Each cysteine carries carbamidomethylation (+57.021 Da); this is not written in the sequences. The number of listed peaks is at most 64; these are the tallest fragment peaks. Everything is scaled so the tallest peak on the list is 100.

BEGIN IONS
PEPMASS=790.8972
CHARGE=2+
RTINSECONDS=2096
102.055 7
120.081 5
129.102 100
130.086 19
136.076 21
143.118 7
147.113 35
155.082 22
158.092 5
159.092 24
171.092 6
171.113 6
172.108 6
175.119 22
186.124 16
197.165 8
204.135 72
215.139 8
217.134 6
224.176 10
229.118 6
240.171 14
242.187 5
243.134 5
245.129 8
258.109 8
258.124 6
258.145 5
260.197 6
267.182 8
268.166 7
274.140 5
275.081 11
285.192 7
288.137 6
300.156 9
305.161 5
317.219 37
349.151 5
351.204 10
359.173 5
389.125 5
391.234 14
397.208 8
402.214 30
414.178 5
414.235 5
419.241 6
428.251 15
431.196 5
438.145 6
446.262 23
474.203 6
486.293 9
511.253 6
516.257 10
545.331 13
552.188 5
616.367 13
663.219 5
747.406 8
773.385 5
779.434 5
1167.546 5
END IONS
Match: (carb)-KLENCNYAVELGK [more likely than not, 70%]; alternatively (carb)-KIENCNYAVELGK [less likely, 30%]
I/L variants: identical fragment masses.
Observed mass: 1579.780 Da
Assignments (top candidate): 147.113: y1, 204.135: y2, 317.219: y3, 446.262: y4, 545.331: y5, 616.367: y6, 779.434: y7, 1167.546: y10, 172.108: b1, 285.192: b2, 414.235: b3, 129.102: y1-H2O, 130.086: y1-NH3, 186.124: y2-H2O, 428.251: y4-H2O, 267.182: b2-H2O, 268.166: b2-NH3, 397.208: b3-NH3, 511.253: b4-NH3, 474.203: b7-H2O^2, 300.156: int. AVE, 349.151: int. NYA, 389.125: int. NCN, 438.145: int. CNY, 552.188: int. NCNY, 102.055: imm. E, 136.076: imm. Y

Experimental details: Sample from Homo sapiens. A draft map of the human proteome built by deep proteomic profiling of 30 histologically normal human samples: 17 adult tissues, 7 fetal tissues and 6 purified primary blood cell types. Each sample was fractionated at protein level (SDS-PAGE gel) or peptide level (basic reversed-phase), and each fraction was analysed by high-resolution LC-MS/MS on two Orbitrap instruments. Experimental condition: clinical group: histologically normal; time: adult; material: CD4+ T cells; extract: basic reversed-phase peptide fractionation; method: basic reversed-phase fractionation, LTQ Orbitrap Velos; fraction: 16. Digestion protease: trypsin. How were the ions fragmented? By HCD.